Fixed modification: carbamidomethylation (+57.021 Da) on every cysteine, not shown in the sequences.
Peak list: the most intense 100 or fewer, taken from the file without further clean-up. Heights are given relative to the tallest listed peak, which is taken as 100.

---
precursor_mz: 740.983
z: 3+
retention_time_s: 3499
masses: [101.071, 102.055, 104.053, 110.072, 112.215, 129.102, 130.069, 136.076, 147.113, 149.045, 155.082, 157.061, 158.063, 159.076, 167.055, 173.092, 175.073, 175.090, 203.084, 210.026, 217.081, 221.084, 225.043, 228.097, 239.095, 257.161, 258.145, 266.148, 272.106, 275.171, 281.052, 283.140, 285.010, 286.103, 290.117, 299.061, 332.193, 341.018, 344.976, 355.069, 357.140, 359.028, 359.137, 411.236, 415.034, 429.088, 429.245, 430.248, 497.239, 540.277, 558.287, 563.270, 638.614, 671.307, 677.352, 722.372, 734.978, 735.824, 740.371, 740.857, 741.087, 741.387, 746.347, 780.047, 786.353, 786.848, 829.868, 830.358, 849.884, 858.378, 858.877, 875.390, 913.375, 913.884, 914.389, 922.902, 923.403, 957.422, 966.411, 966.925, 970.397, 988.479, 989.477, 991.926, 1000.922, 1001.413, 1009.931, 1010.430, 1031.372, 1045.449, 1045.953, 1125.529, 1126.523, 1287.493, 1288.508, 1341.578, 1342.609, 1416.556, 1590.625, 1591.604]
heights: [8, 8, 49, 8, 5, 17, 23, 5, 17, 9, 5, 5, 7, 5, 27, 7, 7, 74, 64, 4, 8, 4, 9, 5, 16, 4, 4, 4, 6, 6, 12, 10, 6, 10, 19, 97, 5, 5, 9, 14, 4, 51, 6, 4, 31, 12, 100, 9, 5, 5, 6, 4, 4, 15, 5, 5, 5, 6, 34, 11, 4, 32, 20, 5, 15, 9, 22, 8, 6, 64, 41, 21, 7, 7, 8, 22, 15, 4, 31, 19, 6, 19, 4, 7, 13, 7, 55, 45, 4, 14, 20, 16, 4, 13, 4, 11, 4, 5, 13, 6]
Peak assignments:
101.071,Q immonium
102.055,E immonium
104.053,M immonium
110.072,H immonium
129.102,y1-H2O
147.113,y1
155.082,internal PG
157.061,internal SS-H2O
159.076,internal AS
175.073,internal SS
175.090,a2
203.084,b2
217.081,internal SE
257.161,y2-H2O
258.145,y2-NH3
272.106,b3-H2O
275.171,y2
283.140,internal PGQ
290.117,b3
332.193,y3
359.137,b4-H2O
411.236,y4-H2O
429.245,y4
430.248,y4 isotope
540.277,y5-H2O
558.287,y5
563.270,y10(2+)
671.307,y12(2+)
734.978,parent-H2O(3+)
735.824,y13(2+)
746.347,y7
786.353,y14(2+)
786.848,y14(2+) isotope
829.868,y15(2+)
858.378,y16(2+)
858.877,y16(2+) isotope
875.390,y8
922.902,y17(2+)
923.403,y17(2+) isotope
966.411,y18(2+)
988.479,y9
989.477,y9 isotope
1000.922,y19-H2O(2+)
1009.931,y19(2+)
1010.430,y19(2+) isotope
1045.449,y20(2+)
1045.953,y20(2+) isotope
1125.529,y10
1126.523,y10 isotope
Ranked matches:
#1 MASSEGSTESEHLEGMEPGQK (confidence 99%)
Modified residues: none
Chemical formula: C88H141N25O38S2
Bond coverage: 18 of 20
Species: Homo sapiens
Measured neutral mass: 2219.927 Da
Order not fixed by the main ion series: S10-E11, G15-M16

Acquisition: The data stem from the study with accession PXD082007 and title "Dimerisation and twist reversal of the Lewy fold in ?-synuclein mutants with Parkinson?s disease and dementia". Sampled organism(s): Homo sapiens. Experimental condition: material: brain; extract: sarkosyl-insoluble fraction; method: label-free LC-MS/MS, Q Exactive Plus. Proteolysis was carried out with trypsin. The method of fragmentation was HCD.